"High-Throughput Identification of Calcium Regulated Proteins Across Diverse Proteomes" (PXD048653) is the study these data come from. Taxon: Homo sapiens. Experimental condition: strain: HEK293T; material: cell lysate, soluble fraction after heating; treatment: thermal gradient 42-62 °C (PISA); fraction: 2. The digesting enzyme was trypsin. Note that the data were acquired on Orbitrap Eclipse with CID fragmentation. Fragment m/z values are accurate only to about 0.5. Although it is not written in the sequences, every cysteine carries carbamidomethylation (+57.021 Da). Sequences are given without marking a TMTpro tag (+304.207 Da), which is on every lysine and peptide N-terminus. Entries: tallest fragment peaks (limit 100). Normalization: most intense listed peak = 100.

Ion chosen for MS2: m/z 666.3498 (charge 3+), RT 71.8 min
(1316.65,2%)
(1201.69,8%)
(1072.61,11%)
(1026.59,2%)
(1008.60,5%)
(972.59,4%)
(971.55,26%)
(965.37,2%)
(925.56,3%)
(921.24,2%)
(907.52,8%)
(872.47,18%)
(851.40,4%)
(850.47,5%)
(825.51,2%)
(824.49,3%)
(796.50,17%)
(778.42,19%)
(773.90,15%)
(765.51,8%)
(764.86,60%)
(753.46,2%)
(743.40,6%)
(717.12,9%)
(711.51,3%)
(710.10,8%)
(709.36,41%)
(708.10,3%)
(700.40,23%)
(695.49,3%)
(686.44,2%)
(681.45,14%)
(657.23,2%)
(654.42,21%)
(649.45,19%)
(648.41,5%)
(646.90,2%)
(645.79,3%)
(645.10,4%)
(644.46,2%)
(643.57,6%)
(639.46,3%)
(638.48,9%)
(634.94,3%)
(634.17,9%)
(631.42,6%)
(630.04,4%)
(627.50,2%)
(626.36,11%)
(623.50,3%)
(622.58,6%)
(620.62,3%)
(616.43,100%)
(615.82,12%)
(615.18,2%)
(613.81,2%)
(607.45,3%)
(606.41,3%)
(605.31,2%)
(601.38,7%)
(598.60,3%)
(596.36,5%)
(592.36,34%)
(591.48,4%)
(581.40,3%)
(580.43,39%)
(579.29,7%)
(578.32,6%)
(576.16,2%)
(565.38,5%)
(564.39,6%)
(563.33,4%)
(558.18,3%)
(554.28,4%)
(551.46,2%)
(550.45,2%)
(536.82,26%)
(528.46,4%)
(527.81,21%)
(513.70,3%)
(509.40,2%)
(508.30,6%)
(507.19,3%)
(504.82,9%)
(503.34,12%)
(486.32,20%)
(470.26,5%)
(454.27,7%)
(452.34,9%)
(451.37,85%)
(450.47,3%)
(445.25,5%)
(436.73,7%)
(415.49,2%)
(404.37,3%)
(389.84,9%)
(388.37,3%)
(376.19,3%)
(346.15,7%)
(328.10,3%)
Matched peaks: 451.37 y1 +K; 580.43 y2 +E; 681.45 y3 +T; 796.50 y4 +D; 925.56 y5 +E; 1026.59 y6 +T; 596.36 b3 +YGA; 743.40 b4 +F; 872.47 b5 +E; 971.55 b6 +V; 486.32 b6++; 1072.61 b7 +T; 536.82 b7++; 1201.69 b8 +E; 601.38 b8++; 1316.65 b9 +D; 709.36 b10++ +T; 773.90 b11++ +E; 778.42 y4-H2O; 907.52 y5-H2O; 504.82 y6-H2O++; 578.32 b3-H2O; 527.81 b7-H2O++; 592.36 b8-H2O++; 700.40 b10-H2O++; 764.86 b11-H2O++; 452.34 y1 isotope; 581.40 y2 isotope; 972.59 b6 isotope
Candidate: YGAFEVTEDTEK
Match confidence: almost certain, 99%
Next best: nothing close
Explained intensity: 55%
Cleavages seen: 9 of 11
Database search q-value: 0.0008
Protein's organism: Homo sapiens
Precursor neutral mass: 1996.028 Da